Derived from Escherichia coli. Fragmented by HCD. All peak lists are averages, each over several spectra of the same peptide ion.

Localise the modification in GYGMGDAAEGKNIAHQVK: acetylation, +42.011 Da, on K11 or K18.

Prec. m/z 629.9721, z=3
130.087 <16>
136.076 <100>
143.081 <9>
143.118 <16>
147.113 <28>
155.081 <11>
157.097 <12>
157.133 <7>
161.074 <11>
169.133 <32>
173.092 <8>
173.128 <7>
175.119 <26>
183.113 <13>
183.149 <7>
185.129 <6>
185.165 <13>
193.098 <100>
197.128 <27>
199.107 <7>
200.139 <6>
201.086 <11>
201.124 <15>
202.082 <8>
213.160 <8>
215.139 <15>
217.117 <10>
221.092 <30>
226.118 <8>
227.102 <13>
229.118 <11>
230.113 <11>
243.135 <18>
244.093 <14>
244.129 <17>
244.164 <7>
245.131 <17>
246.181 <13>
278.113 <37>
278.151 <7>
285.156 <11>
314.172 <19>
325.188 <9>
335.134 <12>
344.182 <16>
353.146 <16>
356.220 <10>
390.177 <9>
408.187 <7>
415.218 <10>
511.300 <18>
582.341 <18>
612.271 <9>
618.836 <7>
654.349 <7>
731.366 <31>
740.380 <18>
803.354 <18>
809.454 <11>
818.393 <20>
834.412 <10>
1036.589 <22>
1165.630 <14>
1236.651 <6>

The site is K11, and the peptide is written GYGMGDAAEGK(ac)NIAHQVK. Fits K11, not K18: y1 at 147.113, y4 at 511.300 and y5 at 582.341.

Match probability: 0.99
Annotation: 130.087 -> y1-NH3, 136.076 -> imm(Y), 143.081 -> internal AA, 143.118 -> imm(K(ac)), 147.113 -> y1, 157.133 -> internal IA-CO, 173.092 -> internal AE-CO, 185.129 -> internal IA, 193.098 -> a2, 201.086 -> internal AE, 221.092 -> b2, 244.093 -> internal GDA, 246.181 -> y2, 278.113 -> b3, 285.156 -> internal K(ac)N, 511.300 -> y4, 582.341 -> y5, 618.836 -> y11++, 654.349 -> y12++, 731.366 -> y14-H2O++, 740.380 -> y14++, 809.454 -> y7, 834.412 -> y16++, 1036.589 -> y9, 1165.630 -> y10, 1236.651 -> y11